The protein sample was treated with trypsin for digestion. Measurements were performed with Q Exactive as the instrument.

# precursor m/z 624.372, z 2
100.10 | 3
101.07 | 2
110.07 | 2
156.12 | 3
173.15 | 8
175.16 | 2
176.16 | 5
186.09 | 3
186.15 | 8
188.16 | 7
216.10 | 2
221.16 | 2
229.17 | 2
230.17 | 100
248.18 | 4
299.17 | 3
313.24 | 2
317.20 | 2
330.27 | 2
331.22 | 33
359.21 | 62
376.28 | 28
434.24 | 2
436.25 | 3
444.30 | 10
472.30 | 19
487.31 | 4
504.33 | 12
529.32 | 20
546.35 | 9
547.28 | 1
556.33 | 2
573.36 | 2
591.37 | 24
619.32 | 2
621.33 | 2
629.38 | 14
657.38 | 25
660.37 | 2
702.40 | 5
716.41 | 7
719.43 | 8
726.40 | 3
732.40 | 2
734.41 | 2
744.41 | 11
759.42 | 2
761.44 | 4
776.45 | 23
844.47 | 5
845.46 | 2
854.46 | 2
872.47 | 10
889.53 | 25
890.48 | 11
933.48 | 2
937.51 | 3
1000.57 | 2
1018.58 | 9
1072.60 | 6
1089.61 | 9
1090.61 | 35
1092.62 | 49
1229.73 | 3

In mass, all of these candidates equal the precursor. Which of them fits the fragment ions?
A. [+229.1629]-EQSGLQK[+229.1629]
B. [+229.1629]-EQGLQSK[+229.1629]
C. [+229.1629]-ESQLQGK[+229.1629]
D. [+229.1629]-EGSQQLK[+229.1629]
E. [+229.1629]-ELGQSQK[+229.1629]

The answer is E.

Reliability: 99%
Peak annotations: intact tag = 230.17, b1 = 359.21, a1 = 331.22, y1 = 376.28, y6 = 889.53, b4 = 657.38, y3 = 591.37, y5 = 776.45, b3 = 529.32, b2 = 472.30, a4 = 629.38, y2 = 504.33, b5 = 744.41, a2 = 444.30, b6 = 872.47, y4 = 719.43, a5 = 716.41, a6 = 844.47, y4-NH3 = 702.40, y2-NH3 = 487.31, internal LGQ = 299.17, b5-H2O = 726.40, internal GQ = 186.09, b6-H2O = 854.46, y5-NH3 = 759.42, y3-H2O = 573.36, internal QS = 216.10, immonium Q = 101.07